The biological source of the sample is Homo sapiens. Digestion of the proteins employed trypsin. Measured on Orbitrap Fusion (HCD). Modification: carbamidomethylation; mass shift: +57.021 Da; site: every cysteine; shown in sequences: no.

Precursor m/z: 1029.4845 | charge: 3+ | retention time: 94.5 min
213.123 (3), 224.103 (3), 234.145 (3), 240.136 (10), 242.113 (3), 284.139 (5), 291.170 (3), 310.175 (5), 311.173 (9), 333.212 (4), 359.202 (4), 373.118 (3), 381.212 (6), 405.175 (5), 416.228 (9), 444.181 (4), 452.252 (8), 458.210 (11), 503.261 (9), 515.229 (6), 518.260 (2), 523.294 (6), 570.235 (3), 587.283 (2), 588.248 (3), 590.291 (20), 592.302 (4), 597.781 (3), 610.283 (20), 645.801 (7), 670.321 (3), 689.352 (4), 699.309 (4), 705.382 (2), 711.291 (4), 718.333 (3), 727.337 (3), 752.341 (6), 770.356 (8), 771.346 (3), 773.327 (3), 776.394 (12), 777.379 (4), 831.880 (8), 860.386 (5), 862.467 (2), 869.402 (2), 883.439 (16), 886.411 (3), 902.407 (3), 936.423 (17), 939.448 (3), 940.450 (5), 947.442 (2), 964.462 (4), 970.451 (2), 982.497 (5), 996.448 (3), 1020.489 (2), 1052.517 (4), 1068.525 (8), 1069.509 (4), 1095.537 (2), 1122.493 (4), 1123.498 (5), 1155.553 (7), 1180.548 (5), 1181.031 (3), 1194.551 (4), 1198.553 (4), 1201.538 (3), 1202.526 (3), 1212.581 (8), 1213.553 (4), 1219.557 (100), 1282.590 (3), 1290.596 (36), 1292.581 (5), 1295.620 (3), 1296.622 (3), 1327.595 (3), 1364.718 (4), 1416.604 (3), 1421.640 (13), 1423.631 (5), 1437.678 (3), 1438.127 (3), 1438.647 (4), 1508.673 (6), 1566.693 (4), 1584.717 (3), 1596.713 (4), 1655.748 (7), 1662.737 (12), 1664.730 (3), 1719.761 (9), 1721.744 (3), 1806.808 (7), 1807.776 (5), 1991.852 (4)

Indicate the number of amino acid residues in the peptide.
The peptide is 32 residues long.

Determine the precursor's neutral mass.
That works out to 3085.432 Da: (m/z − 1.00728) × 3.

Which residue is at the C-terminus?
Arginine, i.e. R.

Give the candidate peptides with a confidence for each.
[Acetyl]-AVPAAAM[Oxidation]GPSALGQSGPGSMAPWCSVSSGPSR
Probability: 99%

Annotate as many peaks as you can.
213.123 -> b2, 224.103 -> int. GPS-H2O, 240.136 -> int. PAA, 242.113 -> int. GPS, 284.139 -> int. PW, 310.175 -> b3, 311.173 -> int. PAAA, 359.202 -> y3, 381.212 -> b4, 416.228 -> y4, 452.252 -> b5, 458.210 -> int. PAAAM[Oxidation], 503.261 -> y5, 515.229 -> int. PAAAM[Oxidation]G, 523.294 -> b6, 590.291 -> y6, 610.283 -> y11++, 645.801 -> y12++, 670.321 -> b7, 689.352 -> y7, 727.337 -> b8, 776.394 -> y8, 831.880 -> y16++, 860.386 -> y17++, 936.423 -> y9, 964.462 -> b11-H2O, 996.448 -> y20++, 1095.537 -> b12, 1122.493 -> y10, 1123.498 -> y23-NH3++, 1180.548 -> y24++, 1201.538 -> y11-H2O, 1202.526 -> y11-NH3, 1219.557 -> y11, 1282.590 -> y26++, 1290.596 -> y12, 1421.640 -> y13, 1437.678 -> y30++, 1508.673 -> y14, 1662.737 -> y16, 1719.761 -> y17, 1806.808 -> y18, 1991.852 -> y20

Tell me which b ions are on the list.
b2, b3, b4, b5, b6, b7, b8 and b12.

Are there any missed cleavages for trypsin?
There are none.

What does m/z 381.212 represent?
m/z 381.212 is identified as b4, representing the first 4 residues (AVPA), charge 1+.